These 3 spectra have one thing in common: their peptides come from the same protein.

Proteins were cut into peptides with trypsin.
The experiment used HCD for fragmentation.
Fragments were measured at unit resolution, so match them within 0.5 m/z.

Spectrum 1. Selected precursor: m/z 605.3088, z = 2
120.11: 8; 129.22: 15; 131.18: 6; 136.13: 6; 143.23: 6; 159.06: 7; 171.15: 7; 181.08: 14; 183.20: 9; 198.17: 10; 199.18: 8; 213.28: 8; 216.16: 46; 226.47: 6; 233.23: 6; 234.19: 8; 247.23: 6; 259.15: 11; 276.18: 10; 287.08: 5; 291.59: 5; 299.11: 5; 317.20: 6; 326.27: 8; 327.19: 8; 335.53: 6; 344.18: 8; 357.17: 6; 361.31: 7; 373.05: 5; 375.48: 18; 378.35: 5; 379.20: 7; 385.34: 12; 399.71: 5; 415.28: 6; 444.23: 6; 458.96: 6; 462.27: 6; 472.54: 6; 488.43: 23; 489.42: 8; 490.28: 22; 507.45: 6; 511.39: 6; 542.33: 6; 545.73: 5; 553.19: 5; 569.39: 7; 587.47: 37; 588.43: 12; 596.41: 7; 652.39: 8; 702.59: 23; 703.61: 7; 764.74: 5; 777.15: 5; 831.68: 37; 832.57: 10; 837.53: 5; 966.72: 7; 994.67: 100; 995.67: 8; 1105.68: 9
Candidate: SQYEDVLVTR (high, 99%)
Fragment assignments: 136.13 is immonium Y, 198.17 is b2-H2O+, 216.16 is b2+, 259.15 is y2-NH3+, 276.18 is y2+, 361.31 is b3-H2O+, 375.48 is y3+, 379.20 is b3+, 488.43 is y4+, 489.42 is y4+ isotope, 490.28 is b4-H2O+, 569.39 is y5-H2O+, 587.47 is y5+, 588.43 is y5+ isotope, 596.41 is p-H2O++, 702.59 is y6+, 703.61 is y6+ isotope, 831.68 is y7+, 832.57 is y7+ isotope, 994.67 is y8+, 995.67 is y8+ isotope, 1105.68 is y9-NH3+

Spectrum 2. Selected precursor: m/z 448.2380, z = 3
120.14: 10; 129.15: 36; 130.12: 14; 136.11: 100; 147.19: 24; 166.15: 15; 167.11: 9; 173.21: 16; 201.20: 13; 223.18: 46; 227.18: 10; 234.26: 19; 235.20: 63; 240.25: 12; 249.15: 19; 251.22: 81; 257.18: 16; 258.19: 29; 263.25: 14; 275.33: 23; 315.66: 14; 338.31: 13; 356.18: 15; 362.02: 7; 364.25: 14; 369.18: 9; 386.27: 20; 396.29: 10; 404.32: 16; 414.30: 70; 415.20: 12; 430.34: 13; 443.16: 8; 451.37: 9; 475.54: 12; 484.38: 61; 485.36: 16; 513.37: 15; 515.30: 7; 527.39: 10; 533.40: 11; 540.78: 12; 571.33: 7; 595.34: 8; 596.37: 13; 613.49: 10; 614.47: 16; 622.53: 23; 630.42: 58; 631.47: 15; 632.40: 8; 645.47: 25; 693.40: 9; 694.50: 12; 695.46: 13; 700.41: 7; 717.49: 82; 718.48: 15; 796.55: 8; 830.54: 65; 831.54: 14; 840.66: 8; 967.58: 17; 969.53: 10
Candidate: VYLHISPEEQK (high, 99%)
Fragment assignments: 129.15 is y1-H2O+, 136.11 is immonium Y, 147.19 is y1+, 235.20 is a2+, 257.18 is b4++ or y2-H2O+, 258.19 is y2-NH3+, 263.25 is b2+, 275.33 is y2+, 315.66 is y5++, 386.27 is y3-H2O+, 404.32 is y3+, 484.38 is y8++, 513.37 is b4+, 515.30 is y4-H2O+, 533.40 is y4+, 540.78 is y9++, 622.53 is y10++, 630.42 is y5+, 631.47 is y5+ isotope, 695.46 is b6-H2O+, 700.41 is y6-NH3+, 717.49 is y6+, 718.48 is y6+ isotope, 830.54 is y7+, 831.54 is y7+ isotope, 967.58 is y8+

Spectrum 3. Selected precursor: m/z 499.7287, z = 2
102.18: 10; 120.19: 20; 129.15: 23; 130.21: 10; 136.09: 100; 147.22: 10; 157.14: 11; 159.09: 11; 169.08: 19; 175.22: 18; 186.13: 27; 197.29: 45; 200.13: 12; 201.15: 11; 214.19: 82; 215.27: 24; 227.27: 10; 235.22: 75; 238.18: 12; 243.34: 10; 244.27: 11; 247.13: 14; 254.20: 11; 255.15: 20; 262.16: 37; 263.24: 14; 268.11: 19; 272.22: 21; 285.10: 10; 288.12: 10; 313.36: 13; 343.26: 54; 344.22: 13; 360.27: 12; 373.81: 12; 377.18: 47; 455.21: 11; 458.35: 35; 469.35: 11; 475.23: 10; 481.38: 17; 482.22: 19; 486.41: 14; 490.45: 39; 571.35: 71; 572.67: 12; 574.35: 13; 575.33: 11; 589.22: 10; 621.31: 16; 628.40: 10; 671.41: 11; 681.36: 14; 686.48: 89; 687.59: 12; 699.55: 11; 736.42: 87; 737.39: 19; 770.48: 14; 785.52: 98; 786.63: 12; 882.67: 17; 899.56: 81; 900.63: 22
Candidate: VYDMIDDK (high, 99%)
Fragment assignments: 129.15 is y1-H2O+, 136.09 is immonium Y, 147.22 is y1+, 235.22 is a2+, 262.16 is y2+, 360.27 is b3-H2O+ or y3-NH3+, 377.18 is y3+, 490.45 is y4+, 621.31 is y5+, 736.42 is y6+, 899.56 is y7+, 900.63 is y7+ isotope

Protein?
Polyphosphate kinase-2-related domain-containing protein (DR_0132, Q9RY20).

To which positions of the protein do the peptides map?
SQYEDVLVTR (123-132), VYDMIDDK (133-140), VYLHISPEEQK (166-176).

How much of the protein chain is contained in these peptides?
The peptides cover 29 of the 266 residues, i.e. 11%.